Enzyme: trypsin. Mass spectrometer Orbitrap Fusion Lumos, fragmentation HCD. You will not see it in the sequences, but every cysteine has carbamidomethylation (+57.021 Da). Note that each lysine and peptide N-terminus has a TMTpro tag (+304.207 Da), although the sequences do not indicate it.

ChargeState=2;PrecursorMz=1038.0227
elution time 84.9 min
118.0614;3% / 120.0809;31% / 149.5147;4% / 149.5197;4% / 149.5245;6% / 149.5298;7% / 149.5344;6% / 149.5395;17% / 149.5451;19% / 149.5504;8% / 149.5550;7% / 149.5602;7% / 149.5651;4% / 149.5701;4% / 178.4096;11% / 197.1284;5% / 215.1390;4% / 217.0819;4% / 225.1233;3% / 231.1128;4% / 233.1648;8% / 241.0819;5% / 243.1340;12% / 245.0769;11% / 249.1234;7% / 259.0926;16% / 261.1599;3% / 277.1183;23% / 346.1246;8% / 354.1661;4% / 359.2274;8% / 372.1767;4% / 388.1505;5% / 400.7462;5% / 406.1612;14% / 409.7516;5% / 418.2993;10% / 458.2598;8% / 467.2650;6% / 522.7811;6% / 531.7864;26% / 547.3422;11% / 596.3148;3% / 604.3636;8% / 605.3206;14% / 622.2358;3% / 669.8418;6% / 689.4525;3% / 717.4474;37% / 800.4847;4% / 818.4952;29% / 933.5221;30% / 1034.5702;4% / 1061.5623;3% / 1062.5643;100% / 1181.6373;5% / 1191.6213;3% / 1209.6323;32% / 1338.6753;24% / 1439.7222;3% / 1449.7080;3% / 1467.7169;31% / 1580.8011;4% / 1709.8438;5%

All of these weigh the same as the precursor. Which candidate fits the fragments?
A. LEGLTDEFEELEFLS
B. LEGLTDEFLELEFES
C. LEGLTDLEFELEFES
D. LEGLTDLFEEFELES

Answer: A, LEGLTDEFEELEFLS.

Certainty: confident
Interpreted peaks: 1062.5643 is b7+, 717.4474 is b4+, 1209.6323 is b8+, 120.0809 is immonium F, 1467.7169 is b10+, 933.5221 is b6+, 818.4952 is b5+, 1338.6753 is b9+, 277.1183 is internal-EF, 259.0926 is internal-EE, 406.1612 is internal-EFE, 243.1340 is internal-EL, 547.3422 is b2+, 245.0769 is internal-DE, 418.2993 is b1+, 604.3636 is b3+, 233.1648 is internal-FL-CO, 346.1246 is internal-TDE, 249.1234 is internal-EF-CO, 241.0819 is internal-EE-H2O, 197.1284 is internal-LT-H2O, 1709.8438 is b12+, 388.1505 is internal-EFE-H2O, 1181.6373 is a8+, 215.1390 is internal-LT, 800.4847 is b5-H2O+, 217.0819 is internal-TD, 1034.5702 is a7+, 1580.8011 is b11+, 372.1767 is internal-EEL, 354.1661 is internal-EEL-H2O, 225.1233 is internal-EL-H2O, 261.1599 is internal-FL, 1449.7080 is b10-H2O+, 1191.6213 is b8-H2O+, 689.4525 is a4+, 1439.7222 is a10+